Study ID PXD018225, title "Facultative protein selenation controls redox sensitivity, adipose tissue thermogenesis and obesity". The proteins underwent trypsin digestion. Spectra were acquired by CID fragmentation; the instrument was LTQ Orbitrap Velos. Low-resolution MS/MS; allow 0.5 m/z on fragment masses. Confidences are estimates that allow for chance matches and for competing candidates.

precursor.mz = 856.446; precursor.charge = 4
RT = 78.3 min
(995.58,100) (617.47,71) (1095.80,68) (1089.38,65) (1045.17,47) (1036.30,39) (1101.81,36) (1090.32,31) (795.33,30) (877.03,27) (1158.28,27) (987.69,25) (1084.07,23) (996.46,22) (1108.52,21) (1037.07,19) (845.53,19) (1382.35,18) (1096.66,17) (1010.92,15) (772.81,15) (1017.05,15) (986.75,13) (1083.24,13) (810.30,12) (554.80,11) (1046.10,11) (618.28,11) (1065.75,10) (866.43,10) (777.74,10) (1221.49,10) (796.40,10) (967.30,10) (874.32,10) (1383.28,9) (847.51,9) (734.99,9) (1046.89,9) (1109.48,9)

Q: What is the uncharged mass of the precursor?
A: The m/z less the proton mass (1.00728), all multiplied by 4, is 3421.755 Da.

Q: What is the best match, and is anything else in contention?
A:
  [TMT6plex]-YASEDAELLLVGNK[TMT6plex]LDC[Nethylmaleimide]ETDREISR, probability 99%

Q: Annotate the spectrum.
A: y14++ or b7 at 995.58, y9++ at 617.47, b16++ at 1095.80, y15++ at 1045.17, y16++ at 1101.81, b5 at 795.33, y20+++ at 877.03, y17++ at 1158.28, b8 at 1108.52, b20++ at 1382.35, b22+++ at 1017.05, y18+++ at 810.30, b6 at 866.43, b9 at 1221.49, b5 isotope at 796.40, y16+++ at 734.99, b8 isotope at 1109.48

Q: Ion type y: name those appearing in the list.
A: y9, y15, y16, y17, y18 and y20.